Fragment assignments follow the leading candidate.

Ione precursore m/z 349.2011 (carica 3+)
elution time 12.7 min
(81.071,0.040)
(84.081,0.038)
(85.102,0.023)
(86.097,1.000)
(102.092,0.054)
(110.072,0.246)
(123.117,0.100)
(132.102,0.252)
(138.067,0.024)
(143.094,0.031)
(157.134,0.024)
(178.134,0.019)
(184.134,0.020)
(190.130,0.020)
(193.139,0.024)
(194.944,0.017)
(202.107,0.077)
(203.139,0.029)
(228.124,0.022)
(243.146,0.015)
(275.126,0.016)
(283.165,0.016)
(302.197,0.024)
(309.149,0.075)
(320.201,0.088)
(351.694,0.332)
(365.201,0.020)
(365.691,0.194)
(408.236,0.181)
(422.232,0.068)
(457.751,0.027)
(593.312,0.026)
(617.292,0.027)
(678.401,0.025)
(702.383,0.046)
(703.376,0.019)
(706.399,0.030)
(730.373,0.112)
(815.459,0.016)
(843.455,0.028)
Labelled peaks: y1 +I at 132.102, y2 +A at 203.139, b2 +HH at 275.126, b2^2+ at 138.067, b5 +REG at 617.292, b5^2+ at 309.149, b6 +L at 730.373, b6^2+ at 365.691, b7 +L at 843.455, b7^2+ at 422.232, b8^2+ +A at 457.751, a6 at 702.383, a7 at 815.459, imm. L/I at 86.097, imm. H at 110.072
Match: HHREGLLAI (secure)
Modified residues: none; Elemental formula: C46H76N16O12; Theoretical neutral mass: 1044.5829 Da; Matched intensity: 63%; Bonds covered: 5 of 8; Residues the ladder does not order: R3-G5

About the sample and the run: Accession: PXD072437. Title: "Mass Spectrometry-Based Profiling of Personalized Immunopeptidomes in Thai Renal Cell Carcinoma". Sample organism: Homo sapiens. The sample: material: kidney tumour tissue; clinical group: renal cell carcinoma; extract: HLA class I immunopeptides (W6/32 immunoprecipitation); fraction: 4. No enzymatic digestion preceded the measurement of these peptides. Which instrument? Q Exactive HF.